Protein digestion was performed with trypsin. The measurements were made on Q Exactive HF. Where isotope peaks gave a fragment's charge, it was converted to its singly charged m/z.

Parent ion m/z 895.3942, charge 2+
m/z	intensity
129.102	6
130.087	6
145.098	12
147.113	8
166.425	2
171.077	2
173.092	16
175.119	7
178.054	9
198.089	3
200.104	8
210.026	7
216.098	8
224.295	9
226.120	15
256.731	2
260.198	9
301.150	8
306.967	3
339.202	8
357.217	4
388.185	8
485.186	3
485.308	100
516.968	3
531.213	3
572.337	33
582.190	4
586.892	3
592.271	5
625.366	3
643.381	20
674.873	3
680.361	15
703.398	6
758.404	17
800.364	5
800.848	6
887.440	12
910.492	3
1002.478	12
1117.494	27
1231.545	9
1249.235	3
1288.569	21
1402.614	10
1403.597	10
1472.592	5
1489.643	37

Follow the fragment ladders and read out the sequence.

With a charge of 2+, the precursor at m/z 895.3942 amounts to 1788.774 Da as a neutral molecule.

The y-ion series, read from the C-terminus, with a start of 19.018 (water plus a proton):
y1 147.113: +128.095 = K
y2 260.198: +113.085 = L/I
y4 485.308: +225.110 = a gap, perhaps P + Q
y5 572.337: +87.029 = S
y6 643.381: +71.044 = A
y7 758.404: +115.023 = D
y8 887.440: +129.036 = E
y9 1002.478: +115.038 = D
y10 1117.494: +115.016 = D
y11 1231.545: +114.051 = N
y12 1288.569: +57.024 = G
y13 1402.614: +114.045 = N
y14 1489.643: +87.029 = S
Delta mass, final y ion to intact peptide (MH+): 300.14 = a gap, perhaps H + Y, or N + W

From a start of one proton (1.007), the b ions read from the N-terminal end:
b2 173.092: +172.085 = a gap, perhaps A + T
b3 301.150: +128.058 = Q
b4 388.185: +87.035 = S

Putting the steps together: [172.085 Da]QSNGNDDEDAS[225.110 Da]LK. This is not a full sequence. Each L may be isoleucine.

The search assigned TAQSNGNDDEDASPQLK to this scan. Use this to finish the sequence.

TA accounts for the 172.085 gap (calc. 172.085).
PQ accounts for the 225.110 gap (calc. 225.111).
The peptide's calculated mass is 1788.776 Da.

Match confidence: confident
Peak assignments: y1-H2O 129.10, y1-NH3 130.09, a2 145.10, y1 147.11, b2 173.09, internal-QS-H2O 198.09, internal-AQ 200.10, internal-QS 216.10, internal-PQ 226.12, y2 260.20, b3 301.15, internal-PQL 339.20, b4 388.19, y4 485.31, y5 572.34, y6-H2O 625.37, y6 643.38, y7 758.40, y15-H2O++ 800.36, y15-NH3++ 800.85, y8 887.44, y9 1002.48, y10 1117.49, y11 1231.55, y12 1288.57, y13 1402.61, y14-NH3 1472.59, y14 1489.64